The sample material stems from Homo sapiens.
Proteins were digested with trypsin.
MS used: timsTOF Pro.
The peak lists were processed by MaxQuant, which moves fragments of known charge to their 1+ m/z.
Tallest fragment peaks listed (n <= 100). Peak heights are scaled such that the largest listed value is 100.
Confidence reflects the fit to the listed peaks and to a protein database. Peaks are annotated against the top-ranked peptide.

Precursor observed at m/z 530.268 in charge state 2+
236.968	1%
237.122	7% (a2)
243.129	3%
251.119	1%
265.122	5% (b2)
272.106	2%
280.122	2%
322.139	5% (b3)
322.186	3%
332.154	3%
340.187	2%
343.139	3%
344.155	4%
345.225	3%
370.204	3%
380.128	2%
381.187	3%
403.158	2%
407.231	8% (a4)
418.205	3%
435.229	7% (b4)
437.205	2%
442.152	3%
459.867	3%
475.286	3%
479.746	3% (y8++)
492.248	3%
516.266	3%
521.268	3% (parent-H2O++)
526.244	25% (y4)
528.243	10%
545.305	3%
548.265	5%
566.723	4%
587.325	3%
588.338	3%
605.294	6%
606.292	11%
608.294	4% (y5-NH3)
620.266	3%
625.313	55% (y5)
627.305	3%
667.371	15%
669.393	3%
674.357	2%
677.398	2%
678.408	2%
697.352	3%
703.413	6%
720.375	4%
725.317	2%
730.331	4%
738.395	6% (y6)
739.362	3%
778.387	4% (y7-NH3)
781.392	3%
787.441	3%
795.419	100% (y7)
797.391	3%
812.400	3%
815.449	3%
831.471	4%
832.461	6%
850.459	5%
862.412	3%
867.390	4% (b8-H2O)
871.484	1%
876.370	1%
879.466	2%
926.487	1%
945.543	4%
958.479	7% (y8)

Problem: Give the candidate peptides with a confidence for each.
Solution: TYGLVGYMR (0.99)

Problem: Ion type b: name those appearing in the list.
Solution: b2, b3 and b4.